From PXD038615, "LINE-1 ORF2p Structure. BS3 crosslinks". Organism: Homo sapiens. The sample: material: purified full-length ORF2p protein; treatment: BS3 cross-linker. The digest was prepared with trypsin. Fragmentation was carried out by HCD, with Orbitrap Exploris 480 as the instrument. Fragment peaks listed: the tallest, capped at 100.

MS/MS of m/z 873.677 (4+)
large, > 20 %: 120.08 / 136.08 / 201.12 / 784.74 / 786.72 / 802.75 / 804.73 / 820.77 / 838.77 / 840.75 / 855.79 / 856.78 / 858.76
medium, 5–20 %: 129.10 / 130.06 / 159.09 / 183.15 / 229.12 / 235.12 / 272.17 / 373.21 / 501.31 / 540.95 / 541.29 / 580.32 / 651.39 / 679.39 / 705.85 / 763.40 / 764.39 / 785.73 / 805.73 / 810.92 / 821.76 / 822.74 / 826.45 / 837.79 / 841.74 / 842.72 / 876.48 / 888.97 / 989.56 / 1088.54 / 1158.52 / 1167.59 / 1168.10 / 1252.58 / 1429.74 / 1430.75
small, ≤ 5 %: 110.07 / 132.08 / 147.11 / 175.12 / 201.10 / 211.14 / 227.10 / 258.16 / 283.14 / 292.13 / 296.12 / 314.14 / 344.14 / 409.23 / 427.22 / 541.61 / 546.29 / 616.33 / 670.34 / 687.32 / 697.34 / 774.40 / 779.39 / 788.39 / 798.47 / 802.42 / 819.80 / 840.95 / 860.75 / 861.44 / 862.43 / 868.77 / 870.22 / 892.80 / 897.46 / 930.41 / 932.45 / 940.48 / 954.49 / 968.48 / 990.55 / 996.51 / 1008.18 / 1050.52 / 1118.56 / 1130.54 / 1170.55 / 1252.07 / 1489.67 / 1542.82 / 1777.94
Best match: DIDQWNRTEPSEIMPHIYNYLIFDKPEK, probability 99%
Monoisotopic mass: 3490.6867 Da | Matched intensity: 33% | Cleavages seen: 16 of 27 | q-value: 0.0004 | From protein: LINE-1 retrotransposable element ORF2 protein (O00370) | Measured neutral mass: 3490.679 Da
Explained peaks: 110.07 (imm H), 120.08 (imm F), 129.10 (y1-H2O), 136.08 (imm Y), 147.11 (y1), 159.09 (imm W), 201.12 (a2), 229.12 (b2), 296.12 (internal EPS-H2O), 314.14 (internal EPS), 344.14 (b3), 373.21 (y3), 427.22 (internal PSEI), 501.31 (y4), 616.33 (y5), 763.40 (y6), 821.76 (y20+++), 876.48 (y7), 888.97 (y14++), 954.49 (y15++), 989.56 (y8), 1088.54 (y26+++), 1158.52 (b9), 1167.59 (y19++), 1168.10 (y19++ isotope), 1170.55 (b19++), 1252.07 (b20++), 1252.58 (b20++ isotope), 1429.74 (y11), 1430.75 (y11 isotope), 1542.82 (y12)